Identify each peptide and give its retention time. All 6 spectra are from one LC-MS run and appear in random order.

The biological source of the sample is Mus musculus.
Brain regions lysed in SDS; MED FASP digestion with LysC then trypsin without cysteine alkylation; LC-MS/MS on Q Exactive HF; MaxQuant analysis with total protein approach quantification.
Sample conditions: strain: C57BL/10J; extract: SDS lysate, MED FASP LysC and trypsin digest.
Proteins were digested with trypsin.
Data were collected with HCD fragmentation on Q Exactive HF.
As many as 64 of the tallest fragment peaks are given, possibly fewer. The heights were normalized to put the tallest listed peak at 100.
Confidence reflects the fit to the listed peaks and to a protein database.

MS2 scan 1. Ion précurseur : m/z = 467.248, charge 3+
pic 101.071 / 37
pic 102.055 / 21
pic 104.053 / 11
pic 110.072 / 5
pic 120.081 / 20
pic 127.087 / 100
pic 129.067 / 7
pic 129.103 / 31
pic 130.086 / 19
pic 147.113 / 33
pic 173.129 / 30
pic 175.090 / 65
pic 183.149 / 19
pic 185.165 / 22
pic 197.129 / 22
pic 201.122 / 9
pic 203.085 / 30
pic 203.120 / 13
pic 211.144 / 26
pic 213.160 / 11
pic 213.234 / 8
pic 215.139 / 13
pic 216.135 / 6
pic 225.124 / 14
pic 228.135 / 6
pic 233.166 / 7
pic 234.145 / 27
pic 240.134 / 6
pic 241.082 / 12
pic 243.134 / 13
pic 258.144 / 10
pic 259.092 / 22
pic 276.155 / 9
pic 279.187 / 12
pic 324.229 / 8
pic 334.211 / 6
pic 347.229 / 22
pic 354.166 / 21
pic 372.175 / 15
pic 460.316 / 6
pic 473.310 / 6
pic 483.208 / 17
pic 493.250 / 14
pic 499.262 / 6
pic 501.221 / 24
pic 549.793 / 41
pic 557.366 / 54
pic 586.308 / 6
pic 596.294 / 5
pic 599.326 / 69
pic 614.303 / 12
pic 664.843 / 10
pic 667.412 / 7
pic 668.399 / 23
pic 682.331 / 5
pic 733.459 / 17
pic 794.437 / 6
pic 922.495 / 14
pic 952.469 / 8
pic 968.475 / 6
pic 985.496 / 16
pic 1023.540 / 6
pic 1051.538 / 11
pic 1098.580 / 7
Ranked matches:
* AMVLFRFMQEK 0.99
Marked peaks:
imm(Q)	101.071
imm(E)	102.055
imm(M)	104.053
imm(F)	120.081
y1-H2O	129.103
y1-NH3	130.086
y1	147.113
a2	175.090
b2	203.085
y2-H2O	258.144
y2	276.155
y7 2+	493.250
y8 2+	549.793
y9 2+	599.326
y10 2+	664.843
y5	682.331
y7-NH3	968.475
y7	985.496
y8	1098.580
RT (min): 85.8

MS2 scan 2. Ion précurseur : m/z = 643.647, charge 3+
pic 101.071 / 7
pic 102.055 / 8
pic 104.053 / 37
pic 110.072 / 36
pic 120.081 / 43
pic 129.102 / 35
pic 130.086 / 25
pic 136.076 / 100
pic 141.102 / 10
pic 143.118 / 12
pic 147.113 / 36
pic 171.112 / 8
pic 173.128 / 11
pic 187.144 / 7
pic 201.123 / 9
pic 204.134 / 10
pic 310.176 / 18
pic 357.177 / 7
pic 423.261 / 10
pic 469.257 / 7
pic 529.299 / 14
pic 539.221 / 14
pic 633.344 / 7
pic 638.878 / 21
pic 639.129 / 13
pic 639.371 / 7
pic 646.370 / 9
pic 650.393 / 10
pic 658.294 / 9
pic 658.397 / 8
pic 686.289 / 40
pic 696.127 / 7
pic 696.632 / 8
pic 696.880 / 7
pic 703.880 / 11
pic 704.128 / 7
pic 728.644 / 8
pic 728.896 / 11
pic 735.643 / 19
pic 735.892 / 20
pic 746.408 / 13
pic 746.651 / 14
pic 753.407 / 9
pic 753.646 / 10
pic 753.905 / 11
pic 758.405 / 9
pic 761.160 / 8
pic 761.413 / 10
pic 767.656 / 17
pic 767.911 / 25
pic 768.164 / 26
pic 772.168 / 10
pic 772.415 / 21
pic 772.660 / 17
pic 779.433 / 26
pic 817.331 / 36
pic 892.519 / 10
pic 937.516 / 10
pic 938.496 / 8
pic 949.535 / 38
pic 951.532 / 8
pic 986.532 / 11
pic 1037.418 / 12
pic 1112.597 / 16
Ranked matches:
* GAHSGEFMYGLENLLYK 0.99
Marked peaks:
a2	101.071
imm(E)	102.055
imm(M)	104.053
imm(H)	110.072
imm(F)	120.081
y1-H2O	129.102
y1-NH3	130.086
imm(Y)	136.076
int. GL-CO	143.118
y1	147.113
int. GL	171.112
y2	310.176
int. LEN	357.177
y3	423.261
b6	539.221
y5	650.393
a7	658.294
b7	686.289
y6-H2O	761.413
y6	779.433
b8	817.331
y7	892.519
y8	949.535
b10	1037.418
y9	1112.597
RT (min): 99.3

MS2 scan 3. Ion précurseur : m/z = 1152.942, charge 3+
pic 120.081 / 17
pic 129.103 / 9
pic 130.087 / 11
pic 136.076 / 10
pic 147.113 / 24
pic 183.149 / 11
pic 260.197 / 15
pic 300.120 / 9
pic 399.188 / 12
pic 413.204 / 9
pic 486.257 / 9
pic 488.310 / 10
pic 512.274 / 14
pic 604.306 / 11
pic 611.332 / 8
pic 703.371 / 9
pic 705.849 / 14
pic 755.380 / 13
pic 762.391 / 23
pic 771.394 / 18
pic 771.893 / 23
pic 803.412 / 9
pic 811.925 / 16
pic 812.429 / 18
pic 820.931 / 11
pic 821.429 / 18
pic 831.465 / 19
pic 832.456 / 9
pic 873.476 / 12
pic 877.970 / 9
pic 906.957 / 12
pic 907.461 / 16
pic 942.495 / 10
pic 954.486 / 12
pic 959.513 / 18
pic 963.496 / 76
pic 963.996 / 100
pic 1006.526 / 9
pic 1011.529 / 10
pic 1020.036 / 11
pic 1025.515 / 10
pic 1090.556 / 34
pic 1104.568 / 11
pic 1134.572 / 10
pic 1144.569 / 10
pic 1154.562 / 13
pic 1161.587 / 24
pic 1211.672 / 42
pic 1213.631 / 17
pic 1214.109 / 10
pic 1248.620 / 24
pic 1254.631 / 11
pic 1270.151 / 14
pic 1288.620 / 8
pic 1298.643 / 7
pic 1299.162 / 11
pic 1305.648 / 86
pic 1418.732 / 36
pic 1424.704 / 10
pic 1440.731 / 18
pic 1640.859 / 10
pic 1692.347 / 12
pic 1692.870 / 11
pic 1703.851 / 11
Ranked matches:
* LPSDVVEESARASVTVLGDILGSAMQNTQDLLK 0.99
Marked peaks:
y1-H2O	129.103
y1-NH3	130.087
y1	147.113
a2	183.149
y2	260.197
int. PSD	300.120
int. PSDV	399.188
b4	413.204
y4	488.310
b5	512.274
b6	611.332
b15-H2O 2+	762.391
b15 2+	771.394
b15 2+ 13C	771.893
b16-H2O 2+	811.925
b16-H2O 2+ 13C	812.429
b16 2+	820.931
b16 2+ 13C	821.429
y7	831.465
y8-NH3	942.495
b19-H2O 2+	954.486
y8	959.513
b19 2+	963.496
b19 2+ 13C	963.996
b20-NH3 2+	1011.529
b20 2+	1020.036
y9	1090.556
y10-NH3	1144.569
y10	1161.587
y11	1248.620
b12	1254.631
y12-NH3	1288.620
y12	1305.648
y13	1418.732
b14	1440.731
b16	1640.859
y16	1703.851
RT (min): 106.5

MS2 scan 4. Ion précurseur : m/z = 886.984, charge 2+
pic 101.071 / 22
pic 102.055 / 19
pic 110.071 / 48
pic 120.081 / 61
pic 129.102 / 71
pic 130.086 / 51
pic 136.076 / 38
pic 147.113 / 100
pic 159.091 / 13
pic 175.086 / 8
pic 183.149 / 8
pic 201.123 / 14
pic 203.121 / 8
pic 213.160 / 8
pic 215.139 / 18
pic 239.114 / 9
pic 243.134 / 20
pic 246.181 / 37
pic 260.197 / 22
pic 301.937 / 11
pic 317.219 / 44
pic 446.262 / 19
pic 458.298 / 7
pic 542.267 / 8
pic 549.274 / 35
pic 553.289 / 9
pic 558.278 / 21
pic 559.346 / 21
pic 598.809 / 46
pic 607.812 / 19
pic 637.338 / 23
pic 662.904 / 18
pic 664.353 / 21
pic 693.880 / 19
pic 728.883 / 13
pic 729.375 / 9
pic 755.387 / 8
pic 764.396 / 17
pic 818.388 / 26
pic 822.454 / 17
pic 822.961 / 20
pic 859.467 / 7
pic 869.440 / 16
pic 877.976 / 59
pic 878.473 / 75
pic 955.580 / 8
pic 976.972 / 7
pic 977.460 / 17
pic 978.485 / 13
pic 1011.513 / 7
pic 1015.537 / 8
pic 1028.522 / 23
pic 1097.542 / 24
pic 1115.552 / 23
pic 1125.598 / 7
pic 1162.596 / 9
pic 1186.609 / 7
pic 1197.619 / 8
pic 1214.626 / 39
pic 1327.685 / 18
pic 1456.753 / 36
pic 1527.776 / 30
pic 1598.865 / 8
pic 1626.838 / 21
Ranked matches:
* EFGDRVNPLSVLEAVK 0.99
Marked peaks:
a1	102.055
imm(F)	120.081
y1-H2O	129.102
y1-NH3	130.086
y1	147.113
int. LS	201.123
int. VL	213.160
int. LE-CO	215.139
int. LE	243.134
y2	246.181
y3	317.219
y4	446.262
b10-H2O 2+	549.274
b10 2+	558.278
y5	559.346
b11-H2O 2+	598.809
b11 2+	607.812
y12 2+	662.904
b12 2+	664.353
b13 2+	728.883
b14-H2O 2+	755.387
b14 2+	764.396
b7	818.388
y15 2+	822.454
y15 2+ 13C	822.961
parent-H2O 2+	877.976
parent-NH3 2+	878.473
y9	955.580
b9	1028.522
b10-H2O	1097.542
b10	1115.552
b11	1214.626
b12	1327.685
b13	1456.753
b14	1527.776
a15	1598.865
b15	1626.838
RT (min): 103.0

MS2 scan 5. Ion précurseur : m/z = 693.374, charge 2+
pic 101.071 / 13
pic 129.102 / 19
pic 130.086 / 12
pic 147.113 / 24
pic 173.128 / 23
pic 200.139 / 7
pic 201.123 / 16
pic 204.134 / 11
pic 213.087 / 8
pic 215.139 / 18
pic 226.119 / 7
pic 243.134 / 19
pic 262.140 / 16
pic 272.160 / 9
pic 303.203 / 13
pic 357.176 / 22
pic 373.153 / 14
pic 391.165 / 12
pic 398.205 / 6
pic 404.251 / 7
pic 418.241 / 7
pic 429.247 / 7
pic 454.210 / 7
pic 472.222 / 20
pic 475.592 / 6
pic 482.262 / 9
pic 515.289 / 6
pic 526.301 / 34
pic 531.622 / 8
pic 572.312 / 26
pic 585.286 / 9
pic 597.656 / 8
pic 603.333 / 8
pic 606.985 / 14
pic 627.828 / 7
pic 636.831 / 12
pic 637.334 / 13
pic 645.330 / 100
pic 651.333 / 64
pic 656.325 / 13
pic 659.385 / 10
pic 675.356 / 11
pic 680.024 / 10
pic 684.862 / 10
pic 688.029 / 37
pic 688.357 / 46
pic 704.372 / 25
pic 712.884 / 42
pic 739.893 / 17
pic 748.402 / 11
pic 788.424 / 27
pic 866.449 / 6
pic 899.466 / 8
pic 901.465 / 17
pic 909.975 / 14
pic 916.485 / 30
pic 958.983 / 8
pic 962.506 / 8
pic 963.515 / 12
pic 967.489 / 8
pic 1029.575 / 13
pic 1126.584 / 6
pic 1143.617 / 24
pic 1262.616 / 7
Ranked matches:
* IENLQEQLRDK 0.99
Marked peaks:
imm(Q)	101.071
y1-H2O	129.102
y1-NH3	130.086
y1	147.113
a2	215.139
b2	243.134
y2	262.140
b3	357.176
y3	418.241
y8 2+	515.289
y9 2+	572.312
y10-H2O 2+	627.828
y10 2+	636.831
y10 2+ 13C	637.334
y5	659.385
parent-NH3 2+	684.862
y6	788.424
y7-NH3	899.466
y7	916.485
y8	1029.575
y9-NH3	1126.584
y9	1143.617
RT (min): 42.7

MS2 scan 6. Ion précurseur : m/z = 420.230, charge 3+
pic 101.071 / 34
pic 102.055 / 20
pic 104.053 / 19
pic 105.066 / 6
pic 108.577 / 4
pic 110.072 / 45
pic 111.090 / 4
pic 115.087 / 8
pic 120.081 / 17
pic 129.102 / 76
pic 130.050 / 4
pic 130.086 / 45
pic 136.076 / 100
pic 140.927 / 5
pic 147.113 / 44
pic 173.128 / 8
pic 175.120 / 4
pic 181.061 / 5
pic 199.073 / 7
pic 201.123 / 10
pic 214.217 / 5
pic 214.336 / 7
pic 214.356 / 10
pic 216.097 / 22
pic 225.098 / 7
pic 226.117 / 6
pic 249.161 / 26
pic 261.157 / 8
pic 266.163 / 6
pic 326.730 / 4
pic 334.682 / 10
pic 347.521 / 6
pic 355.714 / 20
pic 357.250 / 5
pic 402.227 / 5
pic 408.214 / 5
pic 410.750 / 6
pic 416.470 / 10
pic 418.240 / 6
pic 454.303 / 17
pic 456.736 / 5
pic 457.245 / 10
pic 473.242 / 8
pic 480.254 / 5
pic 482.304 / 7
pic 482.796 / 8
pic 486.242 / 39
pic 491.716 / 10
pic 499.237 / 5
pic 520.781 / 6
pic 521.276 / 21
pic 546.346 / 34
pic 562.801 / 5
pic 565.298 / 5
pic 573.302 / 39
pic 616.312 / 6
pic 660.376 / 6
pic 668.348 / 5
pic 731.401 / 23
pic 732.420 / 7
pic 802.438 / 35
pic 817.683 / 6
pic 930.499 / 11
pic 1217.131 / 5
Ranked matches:
* LSQQAAELRDK 0.99
Marked peaks:
imm(Q)	101.071
imm(E)	102.055
y1-H2O	129.102
y1-NH3	130.086
y1	147.113
a2	173.128
b2	201.123
y4 2+	266.163
y3	418.240
b4	457.245
y9-H2O 2+	520.781
y9-NH3 2+	521.276
y10 2+	573.302
y5	660.376
y6	731.401
y7	802.438
y8	930.499
RT (min): 25.0